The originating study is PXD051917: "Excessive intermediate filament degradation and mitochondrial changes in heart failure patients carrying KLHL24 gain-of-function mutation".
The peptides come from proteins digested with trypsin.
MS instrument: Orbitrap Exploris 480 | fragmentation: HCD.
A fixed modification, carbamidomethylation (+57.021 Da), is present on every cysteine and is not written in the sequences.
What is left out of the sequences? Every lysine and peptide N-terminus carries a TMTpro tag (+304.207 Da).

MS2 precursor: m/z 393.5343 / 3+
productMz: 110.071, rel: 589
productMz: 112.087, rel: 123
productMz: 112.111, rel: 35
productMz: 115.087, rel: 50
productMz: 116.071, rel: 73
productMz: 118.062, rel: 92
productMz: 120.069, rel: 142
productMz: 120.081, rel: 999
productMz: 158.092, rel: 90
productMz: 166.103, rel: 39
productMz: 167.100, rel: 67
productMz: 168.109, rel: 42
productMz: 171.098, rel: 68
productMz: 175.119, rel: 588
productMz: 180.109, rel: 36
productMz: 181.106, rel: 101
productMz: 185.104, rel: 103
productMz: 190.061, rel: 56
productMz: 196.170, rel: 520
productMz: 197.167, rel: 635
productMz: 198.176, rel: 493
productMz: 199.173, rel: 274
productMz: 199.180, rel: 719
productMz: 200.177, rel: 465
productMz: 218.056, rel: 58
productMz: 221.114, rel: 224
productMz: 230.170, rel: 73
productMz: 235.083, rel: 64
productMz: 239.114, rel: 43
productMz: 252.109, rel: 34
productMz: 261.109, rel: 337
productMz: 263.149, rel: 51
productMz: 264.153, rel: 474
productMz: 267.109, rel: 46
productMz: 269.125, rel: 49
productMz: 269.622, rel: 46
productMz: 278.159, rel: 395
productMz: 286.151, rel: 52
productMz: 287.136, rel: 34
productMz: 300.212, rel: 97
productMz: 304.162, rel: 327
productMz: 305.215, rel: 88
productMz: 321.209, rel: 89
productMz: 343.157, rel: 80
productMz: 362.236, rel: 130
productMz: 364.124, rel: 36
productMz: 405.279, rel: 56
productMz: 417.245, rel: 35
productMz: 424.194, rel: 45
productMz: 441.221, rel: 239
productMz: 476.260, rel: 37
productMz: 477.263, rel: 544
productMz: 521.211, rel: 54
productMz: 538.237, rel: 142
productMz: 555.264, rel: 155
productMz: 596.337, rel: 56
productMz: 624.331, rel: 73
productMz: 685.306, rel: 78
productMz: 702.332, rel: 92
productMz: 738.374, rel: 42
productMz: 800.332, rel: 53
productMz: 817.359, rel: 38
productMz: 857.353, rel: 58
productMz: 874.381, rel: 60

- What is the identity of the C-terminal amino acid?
  The residue is arginine (R).

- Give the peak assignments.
  175.119: y(1), 304.162: y(2), 441.221: y(3), 221.114: y(3)²⁺, 555.264: y(4), 702.332: y(5), 817.359: y(6), 362.236: b(1), 477.263: b(2), 624.331: b(3), 738.374: b(4), 158.092: y(1)-NH3, 286.151: y(2)-H2O, 287.136: y(2)-NH3, 424.194: y(3)-NH3, 538.237: y(4)-NH3, 269.622: y(4)-NH3²⁺, 685.306: y(5)-NH3, 343.157: y(5)-NH3²⁺, 800.332: y(6)-NH3, 596.337: a(3), 239.114: internal HE-CO, 252.109: internal NH, 267.109: internal HE, 110.071: immonium H, 112.087: immonium R-NH3, 120.081: immonium F, 305.215: tag ion

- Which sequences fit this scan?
  GDFNHER
Est. probability: 99%

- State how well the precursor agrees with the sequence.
  Theoretical m/z 393.5340; mass error +0.8 ppm.

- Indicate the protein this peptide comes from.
  Sodium/potassium-transporting ATPase subunit beta-1 (ATP1B1, P05026), residues 137 to 143.